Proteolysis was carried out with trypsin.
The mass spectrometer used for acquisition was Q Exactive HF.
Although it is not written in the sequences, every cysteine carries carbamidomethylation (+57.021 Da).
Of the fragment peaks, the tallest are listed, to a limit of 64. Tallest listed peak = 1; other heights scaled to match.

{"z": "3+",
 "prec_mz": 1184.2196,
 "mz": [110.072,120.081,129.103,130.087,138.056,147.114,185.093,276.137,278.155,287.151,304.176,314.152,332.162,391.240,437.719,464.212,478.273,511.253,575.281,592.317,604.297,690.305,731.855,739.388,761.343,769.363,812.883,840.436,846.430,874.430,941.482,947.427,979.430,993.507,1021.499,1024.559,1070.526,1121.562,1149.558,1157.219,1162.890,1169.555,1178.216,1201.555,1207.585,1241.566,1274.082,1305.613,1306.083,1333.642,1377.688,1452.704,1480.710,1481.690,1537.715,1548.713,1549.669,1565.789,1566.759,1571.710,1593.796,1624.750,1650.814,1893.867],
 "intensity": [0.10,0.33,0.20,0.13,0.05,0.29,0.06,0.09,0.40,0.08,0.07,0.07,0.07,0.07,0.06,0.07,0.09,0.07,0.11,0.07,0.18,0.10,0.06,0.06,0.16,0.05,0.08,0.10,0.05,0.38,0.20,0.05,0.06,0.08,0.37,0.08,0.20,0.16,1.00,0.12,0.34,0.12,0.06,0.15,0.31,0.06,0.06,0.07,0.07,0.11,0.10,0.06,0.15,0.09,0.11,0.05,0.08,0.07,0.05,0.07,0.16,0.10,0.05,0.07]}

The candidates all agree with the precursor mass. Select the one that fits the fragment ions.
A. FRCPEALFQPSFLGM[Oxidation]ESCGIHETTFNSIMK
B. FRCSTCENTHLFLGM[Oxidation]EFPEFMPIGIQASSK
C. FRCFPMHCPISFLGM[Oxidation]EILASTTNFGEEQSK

Result: A, FRCPEALFQPSFLGM[Oxidation]ESCGIHETTFNSIMK. Number of matched b and y ions: 32 for A, 3 for B and 3 for C.

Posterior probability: 99%
Annotated peaks: 110.072 is imm(H); 120.081 is imm(F); 129.103 is y1-H2O+; 130.087 is y1-NH3+; 147.114 is y1+; 185.093 is internal PS; 276.137 is internal FQ; 278.155 is y2+; 287.151 is b2-NH3+; 304.176 is b2+; 314.152 is internal PSF-H2O; 332.162 is internal PSF; 391.240 is y3+; 437.719 is b7++; 464.212 is b3+; 478.273 is y4+; 511.253 is b8++; 575.281 is b9++; 592.317 is y5+; 604.297 is y10++; 690.305 is b5+; 731.855 is b12-H2O++; 739.388 is y6+; 761.343 is b6+; 769.363 is y13++; 812.883 is y14++; 840.436 is y7+; 846.430 is a7+; 874.430 is b7+; 941.482 is y8+; 947.427 is y17-CH4SO++; 979.430 is y17++; 993.507 is a8+; 1021.499 is b8+; 1070.526 is y9+; 1121.562 is a9+; 1149.558 is b9+; 1162.890 is parent-CH4SO+++; 1169.555 is y21-CH4SO++; 1178.216 is parent-H2O+++; 1201.555 is y21++; 1207.585 is y10+; 1333.642 is b11+; 1377.688 is y12+; 1480.710 is b12+; 1537.715 is y13+; 1571.710 is b27-H2O++; 1593.796 is b13+; 1624.750 is y14+; 1650.814 is b14+; 1893.867 is y17-CH4SO+